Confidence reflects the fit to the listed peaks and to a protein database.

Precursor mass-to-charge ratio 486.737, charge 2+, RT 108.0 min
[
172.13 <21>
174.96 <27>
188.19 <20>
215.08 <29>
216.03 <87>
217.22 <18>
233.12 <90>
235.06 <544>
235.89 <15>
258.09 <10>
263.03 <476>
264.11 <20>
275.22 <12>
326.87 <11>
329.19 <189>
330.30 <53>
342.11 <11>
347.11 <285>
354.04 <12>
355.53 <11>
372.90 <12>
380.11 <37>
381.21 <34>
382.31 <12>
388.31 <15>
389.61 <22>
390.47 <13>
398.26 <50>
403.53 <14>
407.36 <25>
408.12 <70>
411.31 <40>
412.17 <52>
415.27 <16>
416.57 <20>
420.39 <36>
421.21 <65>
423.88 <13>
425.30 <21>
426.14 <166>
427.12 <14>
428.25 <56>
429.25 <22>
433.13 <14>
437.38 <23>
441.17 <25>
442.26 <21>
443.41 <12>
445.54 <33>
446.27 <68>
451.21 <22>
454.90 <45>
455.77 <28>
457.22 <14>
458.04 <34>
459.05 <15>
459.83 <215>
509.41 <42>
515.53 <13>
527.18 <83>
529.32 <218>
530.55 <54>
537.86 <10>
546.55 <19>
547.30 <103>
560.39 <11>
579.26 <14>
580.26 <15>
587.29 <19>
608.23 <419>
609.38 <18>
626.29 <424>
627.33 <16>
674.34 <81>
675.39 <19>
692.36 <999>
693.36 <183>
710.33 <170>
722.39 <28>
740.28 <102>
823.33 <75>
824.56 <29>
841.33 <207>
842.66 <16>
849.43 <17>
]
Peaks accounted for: 233.12 y2 +TL; 347.11 y3 +N; 446.27 y4 +V; 547.30 y5 +T; 710.33 y6 +Y; 263.03 b2 +DF; 426.14 b3 +Y; 527.18 b4 +T; 626.29 b5 +V; 740.28 b6 +N; 841.33 b7 +T; 215.08 y2-H2O; 329.19 y3-H2O; 428.25 y4-H2O; 529.32 y5-H2O; 692.36 y6-H2O; 408.12 b3-H2O; 608.23 b5-H2O; 823.33 b7-H2O; 235.06 a2; 398.26 a3; 427.12 b3 isotope; 609.38 b5-H2O isotope; 627.33 b5 isotope
Call: DFYTVNTL (99%)
Formula: C45H65N9O15; Calculated monoisotopic mass: 971.4600 Da; Backbone bonds with an ion: 6 of 7; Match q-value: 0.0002; From protein: Fructose-bisphosphate aldolase (fba1, P36580); Protein positions: 351-358; Protein's organism: Schizosaccharomyces pombe; Residues whose order the peaks leave open: D1-F2

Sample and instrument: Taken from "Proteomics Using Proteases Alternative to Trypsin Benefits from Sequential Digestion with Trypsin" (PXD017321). Organism(s): Schizosaccharomyces pombe OY26. Conditions of this sample: strain: oy26; material: whole cell lysate; extract: in-gel digest with AspN. Proteins were proteolysed with Asp-N. Spectra were acquired by CID fragmentation; the instrument was LTQ Orbitrap Elite. Expect fragment mass errors of up to 0.5 m/z.